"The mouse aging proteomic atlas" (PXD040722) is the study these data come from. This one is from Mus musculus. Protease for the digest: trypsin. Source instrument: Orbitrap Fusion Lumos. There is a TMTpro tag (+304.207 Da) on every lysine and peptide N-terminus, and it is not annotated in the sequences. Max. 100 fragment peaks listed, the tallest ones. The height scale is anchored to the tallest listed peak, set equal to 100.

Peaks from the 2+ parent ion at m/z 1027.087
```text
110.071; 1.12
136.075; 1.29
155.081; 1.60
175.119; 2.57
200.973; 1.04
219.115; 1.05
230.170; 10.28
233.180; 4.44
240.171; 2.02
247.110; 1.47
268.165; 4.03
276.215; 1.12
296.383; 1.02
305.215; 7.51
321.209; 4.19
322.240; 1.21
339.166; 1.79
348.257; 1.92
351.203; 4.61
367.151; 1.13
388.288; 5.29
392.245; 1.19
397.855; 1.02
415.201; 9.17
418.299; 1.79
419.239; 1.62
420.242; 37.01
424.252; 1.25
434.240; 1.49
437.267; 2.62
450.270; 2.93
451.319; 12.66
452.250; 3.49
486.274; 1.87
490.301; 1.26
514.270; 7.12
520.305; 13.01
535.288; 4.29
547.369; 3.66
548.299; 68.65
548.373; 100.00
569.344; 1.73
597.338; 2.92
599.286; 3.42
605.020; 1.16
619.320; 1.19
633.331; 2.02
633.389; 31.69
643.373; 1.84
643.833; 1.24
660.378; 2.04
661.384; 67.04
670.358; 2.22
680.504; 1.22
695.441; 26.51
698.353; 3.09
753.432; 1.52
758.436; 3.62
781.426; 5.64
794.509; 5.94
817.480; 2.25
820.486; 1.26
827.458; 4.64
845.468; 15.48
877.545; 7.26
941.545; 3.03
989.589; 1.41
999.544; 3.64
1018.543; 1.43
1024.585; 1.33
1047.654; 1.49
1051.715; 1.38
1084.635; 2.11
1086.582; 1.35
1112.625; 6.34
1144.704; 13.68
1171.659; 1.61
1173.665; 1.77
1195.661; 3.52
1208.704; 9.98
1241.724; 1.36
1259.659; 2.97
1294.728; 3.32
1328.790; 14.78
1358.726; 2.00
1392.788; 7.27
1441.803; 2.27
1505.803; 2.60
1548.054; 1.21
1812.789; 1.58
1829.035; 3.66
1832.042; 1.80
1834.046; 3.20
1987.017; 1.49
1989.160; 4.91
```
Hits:
1. DQIPSPGLM[Oxidation]VFPK, 0.99
Mods: oxidation on M9
Formula: C82[13C]14H155N17[15N]4O25S
Matched intensity: 81%
Taxon: Mus musculus
Marked peaks: 451.319 is y1 | 548.373 is y2 | 695.441 is y3 | 794.509 is y4 | 941.545 is y5 | 1208.704 is y8 | 1392.788 is y10 | 753.432 is y11^2 | 420.242 is b1 | 548.299 is b2 | 661.384 is b3 | 758.436 is b4 | 845.468 is b5 | 999.544 is b7 | 1112.625 is b8 | 1259.659 is b9 | 1358.726 is b10 | 1505.803 is b11 | 877.545 is y5-64 | 1047.654 is y7-64 | 1144.704 is y8-64 | 1328.790 is y10-64 | 643.373 is b3-18 | 827.458 is b5-18 | 1195.661 is b9-64 | 1294.728 is b10-64 | 1441.803 is b11-64 | 392.245 is a1 | 520.305 is a2 | 633.389 is a3 | 1084.635 is a8 | 155.081 is internal-PG | 219.115 is internal-M[Oxidation]V-28 | 247.110 is internal-M[Oxidation]V | 268.165 is internal-PGL | 339.166 is internal-PSPG | 415.201 is internal-PGLM[Oxidation] | 452.250 is internal-PSPGL | 514.270 is internal-PGLM[Oxidation]V | 599.286 is internal-PSPGLM[Oxidation] | 305.215 is tag ion